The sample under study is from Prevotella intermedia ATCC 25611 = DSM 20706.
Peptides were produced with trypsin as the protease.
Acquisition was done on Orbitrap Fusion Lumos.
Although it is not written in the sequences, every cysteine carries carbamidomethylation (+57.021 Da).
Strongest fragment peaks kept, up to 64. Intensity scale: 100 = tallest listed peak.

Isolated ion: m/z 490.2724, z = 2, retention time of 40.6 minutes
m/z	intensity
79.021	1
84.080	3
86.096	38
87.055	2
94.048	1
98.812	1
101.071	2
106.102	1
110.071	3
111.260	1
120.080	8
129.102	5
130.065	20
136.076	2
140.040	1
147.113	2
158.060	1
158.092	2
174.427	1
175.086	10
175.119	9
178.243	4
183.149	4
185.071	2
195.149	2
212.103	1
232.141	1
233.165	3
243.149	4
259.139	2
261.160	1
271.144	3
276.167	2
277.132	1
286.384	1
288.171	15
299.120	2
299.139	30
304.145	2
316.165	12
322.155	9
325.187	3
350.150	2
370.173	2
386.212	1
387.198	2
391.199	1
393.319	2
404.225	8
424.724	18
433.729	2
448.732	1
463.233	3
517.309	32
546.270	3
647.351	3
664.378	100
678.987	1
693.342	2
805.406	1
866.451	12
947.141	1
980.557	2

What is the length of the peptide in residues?
The peptide has 7 residues.

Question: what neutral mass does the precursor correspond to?
Evaluating 2 × (m/z − 1.00728) gives 978.530 Da.

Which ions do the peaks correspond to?
175.119 y(1) +R | 276.167 y(2) +T | 404.225 y(3) +Q | 517.309 y(4) +L | 664.378 y(5) +F | 866.451 y(6) +W[+15.9949] | 433.729 y(6)++ | 316.165 b(2) +LW[+15.9949] | 463.233 b(3) +F | 158.092 y(1)-NH3 | 259.139 y(2)-NH3 | 386.212 y(3)-H2O | 387.198 y(3)-NH3 | 647.351 y(5)-NH3 | 424.724 y(6)-H2O++ | 288.171 a(2) | 233.165 int(FL-CO) | 261.160 int(FL) | 322.155 int(W[+15.9949]F-CO) | 350.150 int(W[+15.9949]F) | 86.096 immonium L/I | 101.071 immonium Q | 120.080 immonium F

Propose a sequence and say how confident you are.
LW[+15.9949]FLQTR
Confidence: 90%

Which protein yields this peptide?
Pyruvate, phosphate dikinase (CLI71_02495, A0A2A6EHQ0), residues 365 to 371; number of other genes with the same peptide: 11.

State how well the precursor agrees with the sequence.
Calculated m/z 490.2716 implies an error of +1.6 ppm.

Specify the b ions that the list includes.
b2 and b3.

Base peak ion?
m/z 664.378 = y(5); the last 5 residues (FLQTR), charge 1+.